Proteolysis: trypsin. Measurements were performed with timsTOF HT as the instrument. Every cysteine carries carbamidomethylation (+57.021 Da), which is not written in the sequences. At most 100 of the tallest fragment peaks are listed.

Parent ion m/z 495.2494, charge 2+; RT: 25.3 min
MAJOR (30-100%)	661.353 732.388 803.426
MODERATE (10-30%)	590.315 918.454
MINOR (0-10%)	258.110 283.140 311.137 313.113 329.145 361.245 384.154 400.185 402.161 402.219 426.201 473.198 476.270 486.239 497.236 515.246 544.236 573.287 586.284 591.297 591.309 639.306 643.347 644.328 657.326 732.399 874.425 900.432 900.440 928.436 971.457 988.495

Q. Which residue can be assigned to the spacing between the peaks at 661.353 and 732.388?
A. The residue matching the gap of 71.035 is alanine (A), residue mass 71.037.

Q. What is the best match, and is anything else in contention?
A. ADAAANDTLK
ID confidence: 99%

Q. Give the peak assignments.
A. 361.245 [y3 +TLK] | 476.270 [y4 +D] | 590.315 [y5 +N] | 661.353 [y6 +A] | 732.388 [y7 +A] | 803.426 [y8 +A] | 402.219 [y8++] | 918.454 [y9 +D] | 258.110 [b3 +ADA] | 329.145 [b4 +A] | 400.185 [b5 +A] | 573.287 [y5-NH3] | 643.347 [y6-H2O] | 644.328 [y6-NH3] | 900.440 [y9-H2O] | 311.137 [b4-H2O] | 486.239 [precursor-H2O++] | 402.161 [int ANDT]

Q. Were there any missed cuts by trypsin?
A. None were missed.